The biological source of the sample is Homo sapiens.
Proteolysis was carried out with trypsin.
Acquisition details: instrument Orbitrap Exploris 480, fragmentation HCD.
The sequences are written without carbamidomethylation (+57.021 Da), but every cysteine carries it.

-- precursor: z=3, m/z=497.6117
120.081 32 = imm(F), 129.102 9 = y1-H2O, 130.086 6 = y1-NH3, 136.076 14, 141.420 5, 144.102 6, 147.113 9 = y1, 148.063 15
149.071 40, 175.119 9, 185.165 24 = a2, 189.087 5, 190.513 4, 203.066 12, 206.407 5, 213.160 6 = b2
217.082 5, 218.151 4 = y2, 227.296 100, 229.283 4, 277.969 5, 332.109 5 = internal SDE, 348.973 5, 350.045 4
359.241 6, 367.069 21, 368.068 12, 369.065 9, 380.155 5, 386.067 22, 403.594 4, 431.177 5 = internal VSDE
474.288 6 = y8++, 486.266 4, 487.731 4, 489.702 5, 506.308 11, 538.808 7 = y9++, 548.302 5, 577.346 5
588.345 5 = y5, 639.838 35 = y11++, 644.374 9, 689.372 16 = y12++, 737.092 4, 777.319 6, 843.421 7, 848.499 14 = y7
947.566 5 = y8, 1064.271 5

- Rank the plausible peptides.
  {"LVSDEVFIRDVAK": 0.99}

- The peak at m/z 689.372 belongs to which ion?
  m/z 689.372, ion y12++, the last 12 residues (VSDEVFIRDVAK), charge 2+.

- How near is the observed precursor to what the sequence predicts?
  The m/z calculates to 497.6120, so the error is -0.5 ppm.

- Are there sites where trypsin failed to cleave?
  Yes, 1; the enzyme did not cut after R9.

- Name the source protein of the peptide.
  Glycogen phosphorylase, brain form (PYGB, P11216), residues 525 to 537.